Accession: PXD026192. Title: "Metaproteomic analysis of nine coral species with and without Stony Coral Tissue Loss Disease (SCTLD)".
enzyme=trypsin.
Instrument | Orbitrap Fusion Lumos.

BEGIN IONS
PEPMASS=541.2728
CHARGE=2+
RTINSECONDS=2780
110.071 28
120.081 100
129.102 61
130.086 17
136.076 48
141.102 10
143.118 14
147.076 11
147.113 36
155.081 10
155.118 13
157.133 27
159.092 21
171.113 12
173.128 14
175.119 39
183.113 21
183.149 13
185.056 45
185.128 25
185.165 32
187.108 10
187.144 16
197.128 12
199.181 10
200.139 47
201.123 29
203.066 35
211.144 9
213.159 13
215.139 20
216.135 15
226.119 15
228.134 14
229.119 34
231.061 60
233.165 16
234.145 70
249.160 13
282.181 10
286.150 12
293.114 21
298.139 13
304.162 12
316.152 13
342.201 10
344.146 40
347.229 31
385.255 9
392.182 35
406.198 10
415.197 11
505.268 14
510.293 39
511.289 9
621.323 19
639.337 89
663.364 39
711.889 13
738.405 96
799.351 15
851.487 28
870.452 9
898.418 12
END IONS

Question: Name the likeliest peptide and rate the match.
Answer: DDLVEYISK (almost certain, 99%)

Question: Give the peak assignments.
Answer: 147.113 y1, 234.145 y2, 347.229 y3, 510.293 y4, 639.337 y5, 738.405 y6, 851.487 y7, 231.061 b2, 344.146 b3, 129.102 y1-H2O, 130.086 y1-NH3, 216.135 y2-H2O, 621.323 y5-H2O, 203.066 a2, 316.152 a3, 342.201 LVE internal, 392.182 VEY internal, 406.198 EYI internal, 505.268 LVEY internal, 136.076 Y immonium

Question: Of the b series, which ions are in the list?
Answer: b2 and b3.